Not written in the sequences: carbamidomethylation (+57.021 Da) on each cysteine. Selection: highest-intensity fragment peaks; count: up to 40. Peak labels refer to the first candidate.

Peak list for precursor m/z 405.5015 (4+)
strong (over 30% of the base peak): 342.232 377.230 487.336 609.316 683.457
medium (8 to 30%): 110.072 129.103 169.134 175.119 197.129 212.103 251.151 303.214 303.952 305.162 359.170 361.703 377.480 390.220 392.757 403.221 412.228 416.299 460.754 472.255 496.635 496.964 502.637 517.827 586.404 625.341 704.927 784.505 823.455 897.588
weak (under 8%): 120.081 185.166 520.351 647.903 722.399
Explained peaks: 175.12 is y1, 303.21 is y2, 416.30 is y3, 487.34 is y4, 586.40 is y5, 683.46 is y6, 342.23 is y6++, 784.51 is y7, 392.76 is y7++, 897.59 is y8, 517.83 is y9++, 647.90 is y11++, 704.93 is y12++, 502.64 is y13+++, 377.23 is y13++++, 472.26 is b4, 722.40 is b6, 361.70 is b6++, 169.13 is int PV-CO, 197.13 is int PV, 212.10 is int PN, 251.15 is int LH, 359.17 is int PNF, 609.32 is int PNFLH, 110.07 is immonium H, 120.08 is immonium F, 377.48 is y13++++ iso1
Suggested sequence: IPNFLHLTPVAIKR
Confidence in the match: near certain
Modified residues: none
Calculated mass: 1617.9719 Da
Precursor mass error: +3.1 ppm
Bonds covered: 13 of 13
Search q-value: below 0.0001
Protein match: Small ribosomal subunit protein mS35 (Mrps35, Q8BJZ4)
Location: 105-118
Protein's organism: Mus musculus
Residues whose order the peaks leave open: none

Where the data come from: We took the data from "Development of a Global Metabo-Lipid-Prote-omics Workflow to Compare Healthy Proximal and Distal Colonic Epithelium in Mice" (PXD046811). The biological source of the sample is Mus musculus. The sample: genotype: wild type; health: healthy. Proteins were proteolysed with trypsin. Acquired on Q Exactive HF-X with HCD.